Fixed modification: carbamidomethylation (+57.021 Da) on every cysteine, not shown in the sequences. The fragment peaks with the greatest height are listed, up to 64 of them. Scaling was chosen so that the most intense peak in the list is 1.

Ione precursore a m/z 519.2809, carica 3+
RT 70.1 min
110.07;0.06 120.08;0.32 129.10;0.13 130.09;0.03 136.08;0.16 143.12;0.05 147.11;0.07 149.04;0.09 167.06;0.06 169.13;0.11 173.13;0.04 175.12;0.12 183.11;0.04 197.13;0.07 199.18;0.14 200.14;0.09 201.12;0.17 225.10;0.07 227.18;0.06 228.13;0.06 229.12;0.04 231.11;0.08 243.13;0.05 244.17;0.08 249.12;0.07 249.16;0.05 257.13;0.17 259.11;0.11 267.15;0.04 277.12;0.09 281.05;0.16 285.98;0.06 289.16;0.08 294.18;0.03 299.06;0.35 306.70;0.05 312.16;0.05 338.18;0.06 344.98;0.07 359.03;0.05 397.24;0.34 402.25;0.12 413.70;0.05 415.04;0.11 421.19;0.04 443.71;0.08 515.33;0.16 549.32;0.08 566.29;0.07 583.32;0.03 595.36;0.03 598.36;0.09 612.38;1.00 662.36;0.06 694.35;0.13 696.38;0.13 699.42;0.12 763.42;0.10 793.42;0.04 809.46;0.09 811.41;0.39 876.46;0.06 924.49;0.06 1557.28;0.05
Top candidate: SHLLDQVTM(ox)LLGGR
How sure: 99%
Runners-up: -
Calculated mass: 1554.8188 Da | Error: +1.3 ppm | Backbone bonds with an ion: 10 of 13 | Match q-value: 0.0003
Fragment assignments:
m/z 175.12: y1
m/z 289.16: y3
m/z 402.25: y4
m/z 515.33: y5
m/z 662.36: y6
m/z 763.42: y7
m/z 225.10: b2
m/z 338.18: b3
m/z 566.29: b5
m/z 694.35: b6
m/z 793.42: b7
m/z 598.36: y6-CH4SO
m/z 699.42: y7-CH4SO
m/z 876.46: b8-H2O
m/z 110.07: imm H

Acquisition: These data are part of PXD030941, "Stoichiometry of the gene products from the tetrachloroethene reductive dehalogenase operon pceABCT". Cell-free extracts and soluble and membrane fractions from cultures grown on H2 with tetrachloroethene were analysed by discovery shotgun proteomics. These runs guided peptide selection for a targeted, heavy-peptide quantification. The peptides come from proteins digested with trypsin. The measurements were made on Orbitrap Exploris 480.